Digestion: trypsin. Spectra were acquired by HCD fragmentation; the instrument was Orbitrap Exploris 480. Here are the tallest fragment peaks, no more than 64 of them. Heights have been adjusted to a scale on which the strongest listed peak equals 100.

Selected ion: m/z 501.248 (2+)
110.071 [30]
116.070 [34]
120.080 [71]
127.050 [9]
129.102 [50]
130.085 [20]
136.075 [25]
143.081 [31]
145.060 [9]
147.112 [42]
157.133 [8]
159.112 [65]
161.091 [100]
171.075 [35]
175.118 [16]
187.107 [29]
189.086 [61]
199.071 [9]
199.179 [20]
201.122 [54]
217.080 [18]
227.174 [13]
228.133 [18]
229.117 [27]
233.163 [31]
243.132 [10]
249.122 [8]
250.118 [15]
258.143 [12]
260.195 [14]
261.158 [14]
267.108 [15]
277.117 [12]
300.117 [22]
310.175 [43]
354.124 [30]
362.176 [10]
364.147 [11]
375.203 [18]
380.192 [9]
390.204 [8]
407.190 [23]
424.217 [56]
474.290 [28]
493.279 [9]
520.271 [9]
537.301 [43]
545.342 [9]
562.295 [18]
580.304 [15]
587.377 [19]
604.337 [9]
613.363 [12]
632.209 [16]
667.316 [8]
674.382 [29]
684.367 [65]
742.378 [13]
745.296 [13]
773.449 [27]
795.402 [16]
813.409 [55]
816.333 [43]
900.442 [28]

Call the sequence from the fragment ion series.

Since the precursor at m/z 501.248 has charge 2+, its neutral mass is 1000.481 Da.

y ladder, read from the C-terminal end, beginning with water plus a proton (19.018):
y1 147.112: +128.094 = K
y2 310.175: +163.063 = Y
y3 424.217: +114.042 = N
y4 537.301: +113.084 = L/I
y5 684.367: +147.066 = F
y6 813.409: +129.042 = E
y7 900.442: +87.033 = S
How far from the last y ion to MH+? 101.05 = T

The peptide in the match is TSEFLNYK, at 1000.487 Da by calculation. The ladders do not distinguish L from I.

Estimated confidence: 99%
Matched peaks:
a2 161.091
F immonium 120.080
y5 684.367
b2 189.086
y3 424.217
y6 813.409
y1-18 129.102
y4 537.301
y2 310.175
y1 147.112
b2-18 171.075
int(FL-28) 233.163
y7 900.442
Y immonium 136.075
y3-17 407.190
b3-18 300.117
y1-17 130.085
int(LN) 228.133
int(SE) 217.080
int(FLN) 375.203
y6-18 795.402
int(FL) 261.158
int(EF) 277.117
int(SEF) 364.147
int(SE-18) 199.071
y4-17 520.271
int(EF-28) 249.122